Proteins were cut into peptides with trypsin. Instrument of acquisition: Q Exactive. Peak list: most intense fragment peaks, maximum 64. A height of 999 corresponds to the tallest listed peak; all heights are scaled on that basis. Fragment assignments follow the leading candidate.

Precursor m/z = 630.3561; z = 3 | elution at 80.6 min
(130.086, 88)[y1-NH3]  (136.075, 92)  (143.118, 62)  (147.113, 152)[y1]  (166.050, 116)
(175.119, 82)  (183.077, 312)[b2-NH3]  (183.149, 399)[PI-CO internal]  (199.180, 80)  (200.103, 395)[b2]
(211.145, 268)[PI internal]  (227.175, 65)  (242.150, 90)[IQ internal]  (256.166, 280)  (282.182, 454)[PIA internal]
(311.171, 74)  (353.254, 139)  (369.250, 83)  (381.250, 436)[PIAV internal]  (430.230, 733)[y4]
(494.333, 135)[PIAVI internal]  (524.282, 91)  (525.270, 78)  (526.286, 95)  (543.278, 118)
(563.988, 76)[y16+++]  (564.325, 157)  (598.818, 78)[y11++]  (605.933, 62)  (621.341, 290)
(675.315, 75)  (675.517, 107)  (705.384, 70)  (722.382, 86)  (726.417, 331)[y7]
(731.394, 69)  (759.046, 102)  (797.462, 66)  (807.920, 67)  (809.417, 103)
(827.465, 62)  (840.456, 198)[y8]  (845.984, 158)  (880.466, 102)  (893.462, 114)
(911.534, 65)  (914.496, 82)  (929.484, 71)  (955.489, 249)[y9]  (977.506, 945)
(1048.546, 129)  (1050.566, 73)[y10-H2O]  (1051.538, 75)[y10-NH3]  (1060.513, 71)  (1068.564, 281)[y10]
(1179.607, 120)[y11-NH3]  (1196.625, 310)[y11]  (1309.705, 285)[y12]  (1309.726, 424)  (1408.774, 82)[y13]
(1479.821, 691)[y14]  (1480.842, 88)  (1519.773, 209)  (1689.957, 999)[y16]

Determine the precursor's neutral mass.
A neutral mass of 1888.046 Da follows from (m/z − 1.00728) × 3.

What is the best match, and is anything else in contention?
1. AQPIAVIQIDNPAKPGEK - near certain